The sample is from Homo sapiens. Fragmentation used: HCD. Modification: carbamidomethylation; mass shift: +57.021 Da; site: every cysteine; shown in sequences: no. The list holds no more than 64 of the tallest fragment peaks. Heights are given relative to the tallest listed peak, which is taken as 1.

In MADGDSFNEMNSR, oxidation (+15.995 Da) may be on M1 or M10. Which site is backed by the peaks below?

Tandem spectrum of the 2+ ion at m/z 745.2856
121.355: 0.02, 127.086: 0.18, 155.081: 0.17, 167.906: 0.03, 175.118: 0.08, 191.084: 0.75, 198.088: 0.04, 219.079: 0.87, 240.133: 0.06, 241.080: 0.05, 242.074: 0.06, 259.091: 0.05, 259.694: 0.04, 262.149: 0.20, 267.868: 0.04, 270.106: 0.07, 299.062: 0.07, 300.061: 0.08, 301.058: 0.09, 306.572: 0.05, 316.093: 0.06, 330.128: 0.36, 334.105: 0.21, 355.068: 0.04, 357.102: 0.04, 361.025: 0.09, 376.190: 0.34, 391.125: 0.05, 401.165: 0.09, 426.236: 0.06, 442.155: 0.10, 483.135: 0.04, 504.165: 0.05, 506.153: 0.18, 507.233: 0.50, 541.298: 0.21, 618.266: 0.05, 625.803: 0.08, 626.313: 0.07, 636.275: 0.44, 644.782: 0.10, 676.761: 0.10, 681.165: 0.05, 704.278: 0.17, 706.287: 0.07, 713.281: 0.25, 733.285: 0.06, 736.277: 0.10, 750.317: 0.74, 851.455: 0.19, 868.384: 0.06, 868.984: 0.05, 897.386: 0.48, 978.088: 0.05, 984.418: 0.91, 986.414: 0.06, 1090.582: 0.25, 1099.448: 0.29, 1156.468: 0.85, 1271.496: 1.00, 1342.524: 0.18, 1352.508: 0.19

Result: site M1, M(ox)ADGDSFNEMNSR. Placement on M1 fits b2 at 219.079, y8 at 984.418 and y11 at 1271.496; placement on M10 does not.

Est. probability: 99%
Peak annotations:
- 155.081: b2-CH4SO
- 175.118: y1
- 191.084: a2
- 219.079: b2
- 262.149: y2
- 270.106: b3-CH4SO
- 316.093: b3-H2O
- 334.105: b3
- 376.190: y3
- 391.125: b4
- 442.155: b5-CH4SO
- 506.153: b5
- 507.233: y4
- 618.266: y5-H2O
- 636.275: y5
- 713.281: precursor-CH4SO^2
- 733.285: y6-NH3
- 736.277: precursor-H2O^2
- 750.317: y6
- 897.386: y7
- 984.418: y8
- 1099.448: y9
- 1156.468: y10
- 1271.496: y11
- 1342.524: y12